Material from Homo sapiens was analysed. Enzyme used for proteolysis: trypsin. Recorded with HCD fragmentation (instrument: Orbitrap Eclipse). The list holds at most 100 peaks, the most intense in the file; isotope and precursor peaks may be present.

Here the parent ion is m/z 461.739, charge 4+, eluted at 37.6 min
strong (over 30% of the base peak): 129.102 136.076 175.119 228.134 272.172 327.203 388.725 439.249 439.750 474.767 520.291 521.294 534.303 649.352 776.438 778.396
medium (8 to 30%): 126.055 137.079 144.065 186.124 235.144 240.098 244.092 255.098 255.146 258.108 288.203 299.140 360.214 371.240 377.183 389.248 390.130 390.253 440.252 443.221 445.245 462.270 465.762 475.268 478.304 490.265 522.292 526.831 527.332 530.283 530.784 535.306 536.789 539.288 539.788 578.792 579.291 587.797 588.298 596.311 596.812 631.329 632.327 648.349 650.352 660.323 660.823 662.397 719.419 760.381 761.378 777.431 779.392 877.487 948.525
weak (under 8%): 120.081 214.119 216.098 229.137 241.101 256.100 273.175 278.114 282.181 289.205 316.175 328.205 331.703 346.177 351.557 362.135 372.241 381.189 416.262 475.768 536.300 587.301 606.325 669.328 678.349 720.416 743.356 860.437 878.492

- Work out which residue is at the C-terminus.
  Arginine (R)

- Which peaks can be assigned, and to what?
  immonium Y 136.076, b2 228.134, y8++ 439.249, y4 534.303, b3 327.203, y9++ 474.767, y2 272.172, y7++ 388.725, y8++ M+1 439.750, y1 175.119, y7 776.438, y8 877.487, y3 371.240, y9++ M+1 475.268, y3++ 186.124, y4 M+1 535.306, y10++ 539.288, b4 490.265, y11++ 596.311, y11-NH3++ 587.797, y10-H2O++ 530.283, y6 719.419, y8++ M+2 440.252, y11-NH3++ M+1 588.298, y5 662.397, a4 462.270, y6++ 360.214, y10-H2O++ M+1 530.784, int. NVY 377.183, y9 948.525, y9-H2O++ 465.762, y2-NH3 255.146, y10++ M+1 539.788, int. NE 244.092, immonium Y M+1 137.079, y11++ M+1 596.812, int. NV 214.119, y8 M+1 878.492, b2 M+1 229.137, b3 M+1 328.205, int. YN 278.114, y9++ M+2 475.768, y12-NH3++ 669.328, y2 M+1 273.175, int. TGG 216.098, y5++ 331.703, y3 M+1 372.241, y11-H2O++ 587.301

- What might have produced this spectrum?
  1) INVYYNEATGGKYVPR, 0.99

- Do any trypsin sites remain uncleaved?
  Missed after K12; count 1.

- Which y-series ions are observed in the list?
  y1, y2, y3, y4, y5, y6, y7, y8, y9, y10 and y11.

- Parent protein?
  Tubulin beta-4B chain (TUBB4B, P68371), residues 47 to 62.